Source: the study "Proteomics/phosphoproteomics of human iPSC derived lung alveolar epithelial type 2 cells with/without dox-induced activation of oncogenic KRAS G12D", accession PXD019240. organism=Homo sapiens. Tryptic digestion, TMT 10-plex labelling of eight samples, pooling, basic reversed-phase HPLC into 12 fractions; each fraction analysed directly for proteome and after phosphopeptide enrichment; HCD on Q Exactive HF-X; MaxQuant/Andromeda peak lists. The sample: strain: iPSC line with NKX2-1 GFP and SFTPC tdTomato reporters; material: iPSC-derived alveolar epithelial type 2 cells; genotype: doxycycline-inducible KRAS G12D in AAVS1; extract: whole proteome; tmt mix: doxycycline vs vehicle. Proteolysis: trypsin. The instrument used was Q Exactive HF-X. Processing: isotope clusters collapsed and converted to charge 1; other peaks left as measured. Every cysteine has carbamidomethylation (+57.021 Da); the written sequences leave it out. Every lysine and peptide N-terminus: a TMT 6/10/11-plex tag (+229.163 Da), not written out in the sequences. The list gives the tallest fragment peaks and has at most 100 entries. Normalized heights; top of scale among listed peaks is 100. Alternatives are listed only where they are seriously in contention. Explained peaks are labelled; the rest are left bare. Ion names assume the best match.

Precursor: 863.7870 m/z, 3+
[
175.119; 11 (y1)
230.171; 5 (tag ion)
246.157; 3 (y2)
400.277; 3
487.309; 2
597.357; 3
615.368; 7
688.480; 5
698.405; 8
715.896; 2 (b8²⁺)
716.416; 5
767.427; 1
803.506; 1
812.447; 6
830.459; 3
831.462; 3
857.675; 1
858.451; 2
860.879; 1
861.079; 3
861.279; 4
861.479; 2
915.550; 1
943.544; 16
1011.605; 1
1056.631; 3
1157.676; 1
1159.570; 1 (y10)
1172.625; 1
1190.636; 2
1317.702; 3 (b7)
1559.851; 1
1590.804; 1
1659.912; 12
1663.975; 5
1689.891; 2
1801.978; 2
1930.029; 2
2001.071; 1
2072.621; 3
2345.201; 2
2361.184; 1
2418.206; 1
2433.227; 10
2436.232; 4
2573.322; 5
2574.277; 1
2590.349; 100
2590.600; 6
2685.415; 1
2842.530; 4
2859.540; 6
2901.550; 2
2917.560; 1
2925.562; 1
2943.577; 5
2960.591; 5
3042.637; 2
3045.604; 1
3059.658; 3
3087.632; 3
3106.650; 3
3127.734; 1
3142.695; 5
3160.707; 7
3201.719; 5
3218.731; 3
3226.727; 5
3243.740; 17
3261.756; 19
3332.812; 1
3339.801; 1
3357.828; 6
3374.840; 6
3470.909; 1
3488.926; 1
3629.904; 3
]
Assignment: CQEANQKIQELQASQEAR
How sure: 60%